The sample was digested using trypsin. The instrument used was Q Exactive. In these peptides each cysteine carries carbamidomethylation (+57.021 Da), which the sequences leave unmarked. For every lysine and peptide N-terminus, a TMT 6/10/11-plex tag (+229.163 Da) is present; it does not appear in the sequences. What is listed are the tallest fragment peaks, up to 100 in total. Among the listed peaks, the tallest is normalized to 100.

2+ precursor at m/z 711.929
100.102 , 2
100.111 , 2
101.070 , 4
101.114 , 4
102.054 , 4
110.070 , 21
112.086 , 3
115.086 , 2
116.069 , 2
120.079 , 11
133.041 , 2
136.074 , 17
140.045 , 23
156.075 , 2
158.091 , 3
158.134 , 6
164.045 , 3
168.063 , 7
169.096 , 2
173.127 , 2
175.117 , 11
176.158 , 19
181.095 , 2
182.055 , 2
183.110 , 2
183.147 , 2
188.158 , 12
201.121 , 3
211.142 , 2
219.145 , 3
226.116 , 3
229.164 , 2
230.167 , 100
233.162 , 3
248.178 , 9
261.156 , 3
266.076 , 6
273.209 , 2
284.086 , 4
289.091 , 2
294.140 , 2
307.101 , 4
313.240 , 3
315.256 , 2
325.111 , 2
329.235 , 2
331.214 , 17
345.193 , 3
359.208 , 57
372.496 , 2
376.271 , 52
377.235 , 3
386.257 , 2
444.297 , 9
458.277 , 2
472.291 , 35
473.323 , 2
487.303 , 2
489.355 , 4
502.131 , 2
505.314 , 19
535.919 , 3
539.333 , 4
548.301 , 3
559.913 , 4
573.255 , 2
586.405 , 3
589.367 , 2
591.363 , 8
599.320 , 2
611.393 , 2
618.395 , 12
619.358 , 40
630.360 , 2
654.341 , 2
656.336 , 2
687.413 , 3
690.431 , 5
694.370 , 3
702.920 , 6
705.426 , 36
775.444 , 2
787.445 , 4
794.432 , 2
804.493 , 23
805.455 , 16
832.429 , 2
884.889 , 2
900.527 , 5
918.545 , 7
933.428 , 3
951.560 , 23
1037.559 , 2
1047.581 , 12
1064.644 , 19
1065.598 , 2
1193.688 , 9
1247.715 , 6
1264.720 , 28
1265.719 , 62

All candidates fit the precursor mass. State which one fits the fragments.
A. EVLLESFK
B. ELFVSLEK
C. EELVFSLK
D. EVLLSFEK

Result: B, ELFVSLEK. Matched fragment ions of the b and y series: 6 for A, 13 for B, 5 for C and 7 for D.

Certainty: 99%
Ion assignments:
y1 376.27
y2 505.31
y3 618.40
y4 705.43
y5 804.49
y6 951.56
y7 1064.64
b1 359.21
b2 472.29
b3 619.36
b5 805.46
b6 918.55
b7 1047.58
y2-H2O 487.30
y4-H2O 687.41
b5-H2O 787.45
b6-H2O 900.53
a1 331.21
a2 444.30
a3 591.36
parent-H2O^2+ 702.92
internal SL-CO 173.13
internal SL-H2O 183.11
internal SL 201.12
internal LF-CO 233.16
internal LF 261.16
Imm-E 102.05
Imm-F 120.08
tag ion 230.17